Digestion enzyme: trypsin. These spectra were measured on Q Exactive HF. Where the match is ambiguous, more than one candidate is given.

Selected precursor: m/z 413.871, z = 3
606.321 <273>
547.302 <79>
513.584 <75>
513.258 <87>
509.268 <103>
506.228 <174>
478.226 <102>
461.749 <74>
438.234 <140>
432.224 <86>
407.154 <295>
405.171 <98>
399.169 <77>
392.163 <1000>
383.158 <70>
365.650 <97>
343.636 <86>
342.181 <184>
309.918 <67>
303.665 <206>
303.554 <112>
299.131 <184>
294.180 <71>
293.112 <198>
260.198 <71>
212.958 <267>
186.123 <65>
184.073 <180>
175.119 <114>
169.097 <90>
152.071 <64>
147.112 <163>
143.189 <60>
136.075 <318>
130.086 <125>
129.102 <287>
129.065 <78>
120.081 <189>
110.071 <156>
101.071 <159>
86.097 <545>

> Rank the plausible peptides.
YENVQPAGSFK
Certainty: 0.99
Close rivals: n/a

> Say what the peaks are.
147.11 -> y1 | 294.18 -> y2 | 438.23 -> y4 | 509.27 -> y5 | 606.32 -> y6 | 303.67 -> y6++ | 293.11 -> b2 | 407.15 -> b3 | 506.23 -> b4 | 129.10 -> y1-H2O | 130.09 -> y1-NH3 | 478.23 -> a4 | 101.07 -> imm. Q | 120.08 -> imm. F | 136.08 -> imm. Y

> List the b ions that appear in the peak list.
b2, b3 and b4.

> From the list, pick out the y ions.
y1, y2, y4, y5 and y6.

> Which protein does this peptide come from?
L-serine deaminase (SDSL, A5PKH5), residues 38 to 48.